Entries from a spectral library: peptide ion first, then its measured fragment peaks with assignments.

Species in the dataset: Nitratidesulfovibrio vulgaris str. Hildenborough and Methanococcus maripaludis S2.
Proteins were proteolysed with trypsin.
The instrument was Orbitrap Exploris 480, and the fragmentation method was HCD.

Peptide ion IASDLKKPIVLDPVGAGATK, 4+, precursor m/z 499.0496
101.071 = 0.09, 104.053 = 0.08, 116.071 = 0.06 y2-NH3++, 129.103 = 0.17 y1-H2O+, 136.076 = 0.08
147.113 = 0.09 y1+, 157.134 = 0.14 a2+, 169.134 = 0.09, 185.129 = 0.17 b2+, 225.099 = 0.10
248.161 = 0.14 y2+, 329.194 = 0.10, 350.704 = 0.15 y8++, 376.220 = 0.15 y4+, 387.189 = 0.06 b4+
437.215 = 0.17, 442.278 = 0.07, 447.259 = 0.08 y5+, 481.280 = 0.06, 482.272 = 0.06
504.279 = 1.00 y6+, 513.315 = 0.08, 519.337 = 0.06, 533.338 = 0.07 b10++, 550.301 = 0.16
589.880 = 0.14 b11++, 590.852 = 0.09, 603.348 = 0.08 y7+, 628.345 = 0.06, 632.002 = 0.05
647.394 = 0.40 b12++, 678.363 = 0.14, 685.366 = 0.19, 695.920 = 0.07 b13++, 696.431 = 0.06
700.398 = 0.10 y8+, 753.435 = 0.05, 772.482 = 0.10, 816.410 = 0.08, 1109.662 = 0.06
Certainty: 99%